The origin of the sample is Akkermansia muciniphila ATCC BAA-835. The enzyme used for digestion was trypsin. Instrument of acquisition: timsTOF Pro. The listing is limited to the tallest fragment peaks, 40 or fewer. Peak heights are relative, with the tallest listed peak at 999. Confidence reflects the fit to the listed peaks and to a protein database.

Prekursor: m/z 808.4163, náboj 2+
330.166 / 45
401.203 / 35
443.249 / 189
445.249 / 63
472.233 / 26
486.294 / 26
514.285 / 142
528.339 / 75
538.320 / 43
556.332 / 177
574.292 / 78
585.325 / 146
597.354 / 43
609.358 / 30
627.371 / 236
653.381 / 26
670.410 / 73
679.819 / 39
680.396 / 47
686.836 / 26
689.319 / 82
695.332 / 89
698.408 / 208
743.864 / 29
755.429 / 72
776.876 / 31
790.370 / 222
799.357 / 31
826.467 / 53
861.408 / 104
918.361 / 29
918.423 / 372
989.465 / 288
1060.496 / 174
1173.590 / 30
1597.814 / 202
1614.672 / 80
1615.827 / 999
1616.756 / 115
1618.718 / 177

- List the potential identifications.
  {"ILTDLAAGATDEAGAAR": "99%"}

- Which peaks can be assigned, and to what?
  445.25 → y5
574.29 → y6 +E
689.32 → y7 +D
790.37 → y8 +T
861.41 → y9 +A
918.42 → y10 +G
989.47 → y11 +A
1060.50 → y12 +A
1173.59 → y13 +L
695.33 → y15^2 +TD
443.25 → b4
556.33 → b5 +L
627.37 → b6 +A
698.41 → b7 +A
755.43 → b8 +G
826.47 → b9 +A
538.32 → b5-H2O
609.36 → b6-H2O
680.40 → b7-H2O
528.34 → a5
670.41 → a7
1615.83 → precursor
330.17 → internal LTD
401.20 → internal TDLA